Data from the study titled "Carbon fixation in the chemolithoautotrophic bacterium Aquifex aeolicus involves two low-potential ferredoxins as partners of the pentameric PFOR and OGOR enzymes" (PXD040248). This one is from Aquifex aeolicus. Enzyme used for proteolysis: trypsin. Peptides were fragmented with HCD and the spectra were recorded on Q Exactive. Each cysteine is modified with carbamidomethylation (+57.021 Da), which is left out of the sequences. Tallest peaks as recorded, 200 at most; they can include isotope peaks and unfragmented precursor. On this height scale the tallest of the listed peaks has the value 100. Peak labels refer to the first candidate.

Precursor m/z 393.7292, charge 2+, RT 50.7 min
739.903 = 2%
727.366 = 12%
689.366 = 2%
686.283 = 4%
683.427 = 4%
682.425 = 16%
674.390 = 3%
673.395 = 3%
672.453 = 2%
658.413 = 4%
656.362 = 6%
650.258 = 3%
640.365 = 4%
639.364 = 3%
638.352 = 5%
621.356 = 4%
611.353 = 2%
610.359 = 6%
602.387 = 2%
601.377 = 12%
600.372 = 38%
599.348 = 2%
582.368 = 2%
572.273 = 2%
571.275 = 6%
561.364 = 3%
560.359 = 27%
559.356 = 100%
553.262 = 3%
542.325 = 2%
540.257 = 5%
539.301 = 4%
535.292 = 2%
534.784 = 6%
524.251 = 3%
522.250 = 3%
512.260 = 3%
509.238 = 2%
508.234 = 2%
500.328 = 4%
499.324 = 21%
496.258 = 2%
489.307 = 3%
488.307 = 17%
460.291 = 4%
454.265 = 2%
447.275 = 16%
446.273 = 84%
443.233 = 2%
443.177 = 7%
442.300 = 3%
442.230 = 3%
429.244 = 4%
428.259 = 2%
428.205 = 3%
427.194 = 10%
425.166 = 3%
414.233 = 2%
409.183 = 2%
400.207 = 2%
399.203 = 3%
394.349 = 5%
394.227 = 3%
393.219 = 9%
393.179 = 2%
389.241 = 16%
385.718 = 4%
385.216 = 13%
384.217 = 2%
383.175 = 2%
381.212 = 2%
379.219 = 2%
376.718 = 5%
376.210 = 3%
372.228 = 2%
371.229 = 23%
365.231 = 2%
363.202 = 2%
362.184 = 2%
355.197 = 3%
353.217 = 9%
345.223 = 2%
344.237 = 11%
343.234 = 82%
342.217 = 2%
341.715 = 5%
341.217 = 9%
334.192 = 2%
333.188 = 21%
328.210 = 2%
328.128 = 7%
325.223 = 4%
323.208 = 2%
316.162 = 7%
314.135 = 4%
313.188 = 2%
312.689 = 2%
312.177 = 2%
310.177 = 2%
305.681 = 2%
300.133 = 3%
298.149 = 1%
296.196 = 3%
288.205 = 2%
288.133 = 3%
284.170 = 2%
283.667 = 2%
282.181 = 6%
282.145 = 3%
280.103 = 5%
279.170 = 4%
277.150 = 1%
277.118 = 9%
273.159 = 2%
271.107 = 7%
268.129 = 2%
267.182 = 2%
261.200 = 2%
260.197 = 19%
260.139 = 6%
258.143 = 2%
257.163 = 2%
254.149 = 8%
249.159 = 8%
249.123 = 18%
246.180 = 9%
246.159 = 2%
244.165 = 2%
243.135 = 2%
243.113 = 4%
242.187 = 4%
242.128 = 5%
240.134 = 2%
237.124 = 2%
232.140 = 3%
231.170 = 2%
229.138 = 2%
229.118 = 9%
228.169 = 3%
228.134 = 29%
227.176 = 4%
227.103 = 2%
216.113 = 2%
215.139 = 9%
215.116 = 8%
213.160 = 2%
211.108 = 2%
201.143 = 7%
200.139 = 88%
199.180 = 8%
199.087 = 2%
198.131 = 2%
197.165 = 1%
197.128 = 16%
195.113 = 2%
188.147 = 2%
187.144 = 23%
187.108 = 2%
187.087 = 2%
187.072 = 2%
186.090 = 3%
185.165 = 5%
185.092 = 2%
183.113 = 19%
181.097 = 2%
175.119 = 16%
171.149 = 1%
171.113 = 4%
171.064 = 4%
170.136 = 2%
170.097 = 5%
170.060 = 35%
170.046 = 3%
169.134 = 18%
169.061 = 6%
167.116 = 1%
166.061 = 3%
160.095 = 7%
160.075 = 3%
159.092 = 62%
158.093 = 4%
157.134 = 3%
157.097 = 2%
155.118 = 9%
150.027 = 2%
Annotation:
159.092	immonium W
160.095	immonium W iso1
228.169	y2-H2O
240.134	TGV-H2O internal
246.180	y2
254.149	GVP internal
258.143	TGV internal
260.139	a2
288.133	b2
296.196	VPV internal
325.223	y3-H2O
343.234	y3
344.237	y3 iso1
353.217	GVPV internal
355.197	TGVP internal
385.216	p-NH3++
385.718	p-NH3++ iso1
442.300	y4
499.324	y5
500.328	y5 iso1
582.368	y6-H2O
600.372	y6
601.377	y6 iso1
Peptide call: WTGVPVK [0.99]
Theoretical neutral mass: 785.4436 Da
Mass error: +0.3 ppm
Matched intensity: 22%
Bonds covered: 5 of 6
Source protein: ATP-dependent Clp protease (clpC, O67325)
Observed mass: 785.444 Da
Residues the ladder does not order: V6-K7
Apparently also in the isolation window: NLIITGR (2+), giving y1 175.119, b2 228.134, y2 232.140, y3 333.188, b3 341.217, y4 446.273, y5 559.356